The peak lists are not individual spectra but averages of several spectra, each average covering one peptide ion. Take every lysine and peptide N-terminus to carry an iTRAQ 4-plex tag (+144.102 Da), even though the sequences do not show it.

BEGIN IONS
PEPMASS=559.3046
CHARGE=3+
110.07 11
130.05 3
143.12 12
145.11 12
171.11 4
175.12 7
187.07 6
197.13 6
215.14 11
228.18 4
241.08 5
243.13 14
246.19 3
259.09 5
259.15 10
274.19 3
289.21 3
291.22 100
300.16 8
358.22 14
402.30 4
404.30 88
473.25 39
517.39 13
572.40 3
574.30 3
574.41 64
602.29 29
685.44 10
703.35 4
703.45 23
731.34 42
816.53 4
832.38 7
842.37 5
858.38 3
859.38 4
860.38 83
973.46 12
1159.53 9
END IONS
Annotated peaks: 291.22 y1, 404.30 y2, 517.39 y3, 574.41 y4, 703.45 y5, 816.53 y6, 259.15 b1, 358.22 b2, 473.25 b3, 602.29 b4, 731.34 b5, 860.38 b6, 973.46 b7, 1159.53 b9, 274.19 y1-NH3, 685.44 y5-H2O, 842.37 b6-H2O, 574.30 a4, 703.35 a5, 832.38 a6, 143.12 int(GL-CO), 171.11 int(GL), 187.07 int(EG), 215.14 int(EL-CO), 241.08 int(EE-H2O), 243.13 int(EL), 259.09 int(EE), 300.16 int(LEG), 145.11 whole tag
Candidates, best first: {"NVDEEELEGLLK": "99%"}
Calculated monoisotopic mass: 1674.8920 Da; Explained intensity: 92%; Cleavages seen: 11 of 11; Order not fixed by the main ion series: none

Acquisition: The sample is from Plasmodium falciparum. Fragmentation mode: HCD.